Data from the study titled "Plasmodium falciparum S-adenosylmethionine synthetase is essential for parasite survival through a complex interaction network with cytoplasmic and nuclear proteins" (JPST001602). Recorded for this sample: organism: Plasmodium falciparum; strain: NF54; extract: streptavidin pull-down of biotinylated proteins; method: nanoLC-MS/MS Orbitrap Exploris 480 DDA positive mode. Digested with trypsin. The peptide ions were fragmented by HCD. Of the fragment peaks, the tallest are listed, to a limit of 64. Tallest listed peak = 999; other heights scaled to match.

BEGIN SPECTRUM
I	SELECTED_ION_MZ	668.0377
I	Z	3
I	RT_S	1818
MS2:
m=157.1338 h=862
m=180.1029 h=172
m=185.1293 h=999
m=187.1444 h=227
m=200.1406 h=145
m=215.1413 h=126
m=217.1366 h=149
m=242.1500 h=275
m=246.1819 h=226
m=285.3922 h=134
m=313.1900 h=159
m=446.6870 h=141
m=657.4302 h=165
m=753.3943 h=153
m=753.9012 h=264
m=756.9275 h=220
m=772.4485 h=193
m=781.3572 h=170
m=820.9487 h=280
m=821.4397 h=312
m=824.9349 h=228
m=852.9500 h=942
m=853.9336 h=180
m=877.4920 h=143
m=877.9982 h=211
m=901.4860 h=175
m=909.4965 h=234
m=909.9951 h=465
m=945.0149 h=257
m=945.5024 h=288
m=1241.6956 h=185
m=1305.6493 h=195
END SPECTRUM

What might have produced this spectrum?
IAIGAASIM[+15.9949]EKEDIGQIVK (99%)

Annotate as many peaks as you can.
246.1819 y2; 657.4302 y6; 772.4485 y7; 901.4860 y8; 1305.6493 y11; 753.3943 y13++; 852.9500 y16++; 909.4965 y17++; 945.0149 y18++; 185.1293 b2; 820.9487 y16-CH4SO++; 877.4920 y17-CH4SO++; 157.1338 a2; 242.1500 int QI; 313.1900 int AIGA; 753.9012 y13++ M+1; 877.9982 y17-CH4SO++ M+1; 909.9951 y17++ M+1

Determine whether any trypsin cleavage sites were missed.
Yes, 1: after K11.

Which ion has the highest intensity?
Peak at m/z 185.1293, assigned b2: the first 2 residues (IA), charge 1+.

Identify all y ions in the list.
y2, y6, y7, y8, y11, y13, y16, y17 and y18.

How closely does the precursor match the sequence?
The error is +4.8 ppm relative to the theoretical m/z of 668.0345.